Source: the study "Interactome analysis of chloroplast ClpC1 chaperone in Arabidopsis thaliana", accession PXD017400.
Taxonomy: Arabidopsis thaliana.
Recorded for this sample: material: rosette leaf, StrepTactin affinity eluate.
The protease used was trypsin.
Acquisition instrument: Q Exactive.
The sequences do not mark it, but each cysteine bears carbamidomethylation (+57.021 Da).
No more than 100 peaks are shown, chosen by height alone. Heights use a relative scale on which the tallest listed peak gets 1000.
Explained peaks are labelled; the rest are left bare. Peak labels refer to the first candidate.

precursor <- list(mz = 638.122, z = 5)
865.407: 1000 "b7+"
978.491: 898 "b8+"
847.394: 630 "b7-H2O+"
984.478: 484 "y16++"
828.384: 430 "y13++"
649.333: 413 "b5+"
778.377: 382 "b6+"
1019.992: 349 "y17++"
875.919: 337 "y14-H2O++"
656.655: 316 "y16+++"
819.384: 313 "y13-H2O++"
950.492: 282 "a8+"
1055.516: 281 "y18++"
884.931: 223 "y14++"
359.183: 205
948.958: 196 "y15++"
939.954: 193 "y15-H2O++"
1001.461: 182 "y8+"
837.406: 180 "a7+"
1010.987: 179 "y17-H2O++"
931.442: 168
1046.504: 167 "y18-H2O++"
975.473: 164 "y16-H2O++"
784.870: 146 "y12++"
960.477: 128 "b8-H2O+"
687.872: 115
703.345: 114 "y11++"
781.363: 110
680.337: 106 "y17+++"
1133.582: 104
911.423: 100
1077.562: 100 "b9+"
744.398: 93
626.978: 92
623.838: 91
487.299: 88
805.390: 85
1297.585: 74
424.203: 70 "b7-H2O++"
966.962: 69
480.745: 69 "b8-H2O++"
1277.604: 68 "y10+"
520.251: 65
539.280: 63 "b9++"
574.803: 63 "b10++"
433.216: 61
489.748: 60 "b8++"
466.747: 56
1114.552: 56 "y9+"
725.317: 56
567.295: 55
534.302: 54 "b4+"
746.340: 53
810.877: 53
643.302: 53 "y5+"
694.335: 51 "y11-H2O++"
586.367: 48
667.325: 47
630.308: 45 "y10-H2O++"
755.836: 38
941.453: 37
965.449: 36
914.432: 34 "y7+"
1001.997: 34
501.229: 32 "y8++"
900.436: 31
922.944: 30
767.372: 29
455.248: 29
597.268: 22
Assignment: LRYTDESLVAAAQLSYQYISDRFLPDK plus an aluminium ion in place of three protons (+23.958 Da), site not determined (prob. 0.90)
From protein: Chaperone protein ClpC1, chloroplastic (CLPC1, Q9FI56); Species: Arabidopsis thaliana; Precursor neutral mass: 3185.574 Da